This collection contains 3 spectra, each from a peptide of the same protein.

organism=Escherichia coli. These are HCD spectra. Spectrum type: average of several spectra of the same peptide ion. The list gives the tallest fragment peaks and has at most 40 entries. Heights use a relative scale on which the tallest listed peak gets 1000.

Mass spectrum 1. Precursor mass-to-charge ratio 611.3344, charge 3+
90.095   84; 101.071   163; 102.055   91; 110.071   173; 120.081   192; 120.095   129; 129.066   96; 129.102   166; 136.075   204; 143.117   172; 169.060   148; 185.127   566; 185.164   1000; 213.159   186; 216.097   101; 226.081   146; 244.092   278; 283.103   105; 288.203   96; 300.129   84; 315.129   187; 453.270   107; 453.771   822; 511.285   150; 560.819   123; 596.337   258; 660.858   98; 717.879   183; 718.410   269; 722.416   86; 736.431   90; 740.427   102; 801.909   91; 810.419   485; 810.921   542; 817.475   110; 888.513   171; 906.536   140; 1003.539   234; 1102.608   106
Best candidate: VIGQNEAVDAVSNAIR[Label:13C(6)15N(4)]R[Label:13C(6)15N(4)] - 99%
Interpreted peaks:
* 185.164 = a2
* 453.771 = y8^2
* 185.127 = y1
* 810.921 = y15^2 13C
* 810.419 = y15^2
* 244.092 = NE internal
* 596.337 = y11^2
* 315.129 = NEA internal
* 213.159 = b2
* 717.879 = y13^2
* 101.071 = imm Q
* 511.285 = y9^2
* 226.081 = NE-H2O internal
* 906.536 = y8
* 560.819 = y10^2
* 216.097 = NE-CO internal
* 660.858 = y12^2
* 801.909 = y15-NH3^2
* 102.055 = imm E
* 736.431 = y6
* 300.129 = GQN internal

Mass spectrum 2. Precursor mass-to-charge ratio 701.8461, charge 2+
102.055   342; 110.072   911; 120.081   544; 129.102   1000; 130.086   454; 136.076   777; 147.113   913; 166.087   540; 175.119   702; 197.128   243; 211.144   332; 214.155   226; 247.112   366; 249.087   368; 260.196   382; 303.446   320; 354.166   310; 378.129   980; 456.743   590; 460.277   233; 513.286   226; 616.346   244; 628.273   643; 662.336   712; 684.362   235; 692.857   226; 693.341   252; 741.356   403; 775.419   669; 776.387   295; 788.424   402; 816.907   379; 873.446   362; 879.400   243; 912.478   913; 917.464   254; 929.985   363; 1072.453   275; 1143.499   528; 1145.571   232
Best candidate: [Formyl]-GYEIHISDEALK - 99%
Interpreted peaks:
* 129.102 = y1-H2O
* 378.129 = b3
* 147.113 = y1
* 912.478 = y8
* 110.072 = imm H
* 136.076 = imm Y
* 662.336 = y6
* 775.419 = y7
* 628.273 = b5
* 456.743 = y8^2
* 1143.499 = b10
* 130.086 = y1-NH3
* 741.356 = b6
* 260.196 = y2
* 249.087 = b2
* 102.055 = imm E
* 1072.453 = b9
* 460.277 = y4
* 513.286 = y9^2

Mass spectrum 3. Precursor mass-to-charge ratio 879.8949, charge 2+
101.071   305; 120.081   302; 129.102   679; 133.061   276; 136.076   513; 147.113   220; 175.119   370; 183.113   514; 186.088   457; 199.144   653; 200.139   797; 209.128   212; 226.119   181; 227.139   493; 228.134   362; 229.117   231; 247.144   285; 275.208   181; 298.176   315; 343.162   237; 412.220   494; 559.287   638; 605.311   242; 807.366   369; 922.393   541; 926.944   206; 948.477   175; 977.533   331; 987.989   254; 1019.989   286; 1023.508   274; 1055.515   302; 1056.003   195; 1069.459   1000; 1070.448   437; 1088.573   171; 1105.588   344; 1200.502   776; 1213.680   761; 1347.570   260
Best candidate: [Acetyl]-ALANFMFDSDEAMVR - 99%
Interpreted peaks:
* 1069.459 = y9
* 1200.502 = y10
* 199.144 = a2
* 559.287 = b5
* 922.393 = y8
* 412.220 = b4
* 227.139 = b2
* 186.088 = AN internal
* 1070.448 = y9 13C
* 175.119 = y1
* 807.366 = y7
* 298.176 = b3
* 120.081 = imm F
* 1347.570 = y11
* 605.311 = y5
* 209.128 = b2-H2O

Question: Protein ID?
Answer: Chaperone protein ClpB (clpB, P63284).

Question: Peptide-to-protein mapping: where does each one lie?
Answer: VIGQNEAVDAVSNAIRR (570-586), ALANFMFDSDEAMVR (617-631), GYEIHISDEALK (790-801).

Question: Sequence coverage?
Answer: Residue count: 44 covered of 857 total (5%).